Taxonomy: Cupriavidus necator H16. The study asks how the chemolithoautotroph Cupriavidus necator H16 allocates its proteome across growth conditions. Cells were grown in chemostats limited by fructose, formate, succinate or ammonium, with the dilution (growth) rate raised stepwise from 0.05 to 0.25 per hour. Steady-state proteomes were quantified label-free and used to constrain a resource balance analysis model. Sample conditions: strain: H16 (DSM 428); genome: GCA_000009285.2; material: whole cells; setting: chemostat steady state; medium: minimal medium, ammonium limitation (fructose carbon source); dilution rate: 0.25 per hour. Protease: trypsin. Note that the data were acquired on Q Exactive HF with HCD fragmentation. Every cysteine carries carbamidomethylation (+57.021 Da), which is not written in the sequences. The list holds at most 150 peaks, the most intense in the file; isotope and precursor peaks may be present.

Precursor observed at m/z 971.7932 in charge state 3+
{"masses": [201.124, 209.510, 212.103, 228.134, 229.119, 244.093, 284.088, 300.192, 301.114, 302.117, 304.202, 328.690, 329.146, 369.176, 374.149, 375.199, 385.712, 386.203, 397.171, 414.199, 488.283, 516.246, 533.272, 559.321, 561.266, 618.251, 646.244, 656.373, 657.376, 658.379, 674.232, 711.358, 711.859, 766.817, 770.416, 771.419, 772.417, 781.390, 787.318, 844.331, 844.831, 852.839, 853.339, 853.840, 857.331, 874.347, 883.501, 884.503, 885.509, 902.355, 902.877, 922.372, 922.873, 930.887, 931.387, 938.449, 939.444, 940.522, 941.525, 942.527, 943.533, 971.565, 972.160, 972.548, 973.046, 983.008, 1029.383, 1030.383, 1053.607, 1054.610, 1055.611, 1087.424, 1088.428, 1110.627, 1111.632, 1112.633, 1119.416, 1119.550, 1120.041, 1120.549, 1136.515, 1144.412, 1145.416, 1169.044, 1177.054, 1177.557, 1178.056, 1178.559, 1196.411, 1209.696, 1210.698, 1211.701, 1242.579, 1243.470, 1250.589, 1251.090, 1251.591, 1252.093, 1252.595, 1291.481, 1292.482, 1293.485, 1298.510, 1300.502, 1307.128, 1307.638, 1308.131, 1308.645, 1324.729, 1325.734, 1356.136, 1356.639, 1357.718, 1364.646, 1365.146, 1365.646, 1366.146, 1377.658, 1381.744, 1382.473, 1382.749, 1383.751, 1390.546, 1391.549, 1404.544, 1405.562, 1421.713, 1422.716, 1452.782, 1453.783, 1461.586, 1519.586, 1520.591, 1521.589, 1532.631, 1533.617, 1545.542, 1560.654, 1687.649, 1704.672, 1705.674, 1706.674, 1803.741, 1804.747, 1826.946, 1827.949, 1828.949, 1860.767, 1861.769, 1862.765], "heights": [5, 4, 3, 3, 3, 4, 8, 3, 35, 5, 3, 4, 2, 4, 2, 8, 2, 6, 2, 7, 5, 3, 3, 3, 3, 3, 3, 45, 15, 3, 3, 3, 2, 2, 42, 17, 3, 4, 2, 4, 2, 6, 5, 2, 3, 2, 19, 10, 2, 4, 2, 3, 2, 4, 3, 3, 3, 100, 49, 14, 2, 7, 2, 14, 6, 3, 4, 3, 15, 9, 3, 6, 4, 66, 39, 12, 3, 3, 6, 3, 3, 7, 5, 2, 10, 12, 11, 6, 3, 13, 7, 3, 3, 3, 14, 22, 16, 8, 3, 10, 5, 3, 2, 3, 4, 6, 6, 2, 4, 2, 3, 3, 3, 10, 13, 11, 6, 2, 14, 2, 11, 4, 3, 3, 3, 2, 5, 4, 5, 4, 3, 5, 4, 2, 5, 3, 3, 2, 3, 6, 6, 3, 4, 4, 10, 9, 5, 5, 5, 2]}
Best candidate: GQDLFDNCHPNYAGDVGIGINPALAER [firm]
Elemental formula: C125H189N37O42S | Calculated mass: 2912.3512 Da | Error: +2.3 ppm | Protein match: Acetolactate synthase large subunit (H16_A2231, Q0K9J3) | Residues: 252-278 | Observed mass: 2912.358 Da
Explained peaks:
201.124	int DL-CO
212.103	int PN
228.134	int IN
229.119	int DL
244.093	int QD
284.088	b3-NH3
301.114	b3
302.117	b3 isotope
328.690	y6++
329.146	int GDVG
375.199	y3
385.712	y7++
386.203	a4
397.171	b4-NH3
414.199	b4
488.283	y4
533.272	a5
559.321	y5
561.266	b5
618.251	int PNYAGD
656.373	y6
657.376	y6 isotope
658.379	y6 2nd isotope
766.817	b13++
770.416	y7
771.419	y7 isotope
772.417	y7 2nd isotope
844.331	b15-NH3++
844.831	b15-NH3++ isotope
852.839	b15++
853.339	b15++ isotope
853.840	b15++ 2nd isotope
883.501	y8
884.503	y8 isotope
885.509	y8 2nd isotope
922.372	b17-NH3++
922.873	b17-NH3++ isotope
930.887	b17++
931.387	b17++ isotope
940.522	y9
941.525	y9 isotope
942.527	y9 2nd isotope
943.533	y9 3rd isotope
1053.607	y10
1054.610	y10 isotope
1055.611	y10 2nd isotope
1087.424	b9
1088.428	b9 isotope
1110.627	y11
1111.632	y11 isotope
1112.633	y11 2nd isotope
1119.550	y21++
1120.041	y21++ isotope
1120.549	y21++ 2nd isotope
1177.054	y22++
1177.557	y22++ isotope
1178.056	y22++ 2nd isotope
1178.559	y22++ 3rd isotope
1209.696	y12
1210.698	y12 isotope
1211.701	y12 2nd isotope
1250.589	y23++
1251.090	y23++ isotope
1251.591	y23++ 2nd isotope
1252.093	y23++ 3rd isotope
1307.128	y24++
1307.638	y24++ isotope
1308.131	y24++ 2nd isotope
1324.729	y13
1325.734	y13 isotope
1356.136	y25-NH3++
1356.639	y25-NH3++ isotope
1364.646	y25++
1365.146	y25++ isotope
1365.646	y25++ 2nd isotope
1366.146	y25++ 3rd isotope
1381.744	y14
1382.749	y14 isotope
1383.751	y14 2nd isotope
1452.782	y15
1453.783	y15 isotope
1461.586	b12
1532.631	b13
1687.649	b15-NH3
1704.672	b15
1705.674	b15 isotope
1706.674	b15 2nd isotope
1803.741	b16
1804.747	b16 isotope
1826.946	y18
1827.949	y18 isotope
1828.949	y18 2nd isotope
1860.767	b17
1861.769	b17 isotope
1862.765	b17 2nd isotope